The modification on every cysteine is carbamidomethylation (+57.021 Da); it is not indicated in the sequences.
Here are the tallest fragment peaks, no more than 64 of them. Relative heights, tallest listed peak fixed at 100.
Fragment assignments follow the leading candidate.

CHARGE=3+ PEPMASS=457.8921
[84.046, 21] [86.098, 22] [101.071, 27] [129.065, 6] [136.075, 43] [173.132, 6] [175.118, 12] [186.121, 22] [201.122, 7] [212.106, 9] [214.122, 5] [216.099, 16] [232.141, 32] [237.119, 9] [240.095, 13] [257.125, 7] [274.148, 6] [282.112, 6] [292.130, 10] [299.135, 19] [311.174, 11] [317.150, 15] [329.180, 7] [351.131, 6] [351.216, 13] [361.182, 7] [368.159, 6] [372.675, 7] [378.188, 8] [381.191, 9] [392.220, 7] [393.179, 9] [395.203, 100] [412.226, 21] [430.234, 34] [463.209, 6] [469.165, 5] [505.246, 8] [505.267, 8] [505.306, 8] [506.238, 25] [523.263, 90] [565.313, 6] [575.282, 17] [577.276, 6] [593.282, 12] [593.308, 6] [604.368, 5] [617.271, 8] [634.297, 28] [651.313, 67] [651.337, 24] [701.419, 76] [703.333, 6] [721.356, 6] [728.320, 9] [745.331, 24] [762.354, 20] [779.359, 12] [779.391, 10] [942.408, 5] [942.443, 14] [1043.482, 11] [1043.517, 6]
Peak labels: y1 at 175.118, y2 at 232.141, y3 at 395.203, y4 at 523.263, y5 at 651.313, y6 at 779.391, y7 at 942.443, y8 at 1043.482, b2 at 201.122, b3 at 329.180, b4 at 430.234, b5 at 593.282, b6 at 721.356, y4-NH3 at 506.238, y5-NH3 at 634.297, y6-NH3 at 762.354, y7-NH3^2 at 463.209, y9-H2O^2 at 577.276, b3-H2O at 311.174, b4-H2O at 412.226, b5-H2O at 575.282, b6-H2O at 703.333, a2 at 173.132, internal SQ at 216.099, internal QQ at 257.125, internal YQ at 292.130, internal QTY at 393.179, imm. L/I at 86.098, imm. Q at 101.071, imm. Y at 136.075
Matches:
  ISQTYQQQYGR, probability 99%
PTMs: none; Calculated mass: 1370.6579 Da; Mass error: -2.5 ppm; Intensity explained: 63%; Bonds covered: 9 of 10; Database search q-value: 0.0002; Protein: Annexin A4 (ANXA4, P09525); Position in protein: 124-134; Taxon: Homo sapiens; Neutral mass: 1370.654 Da

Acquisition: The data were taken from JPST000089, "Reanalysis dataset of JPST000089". The sample material stems from Homo sapiens. Peptides were identified with three search engines combined by a search-engine-independent score at 1% false discovery rate. Runs appear to be repeated analyses of one cell line without experimental groups. Experimental condition: strain: TIG-120; material: dermal fibroblast cells. Digestion was done with trypsin. Analysis was carried out on TripleTOF 5600.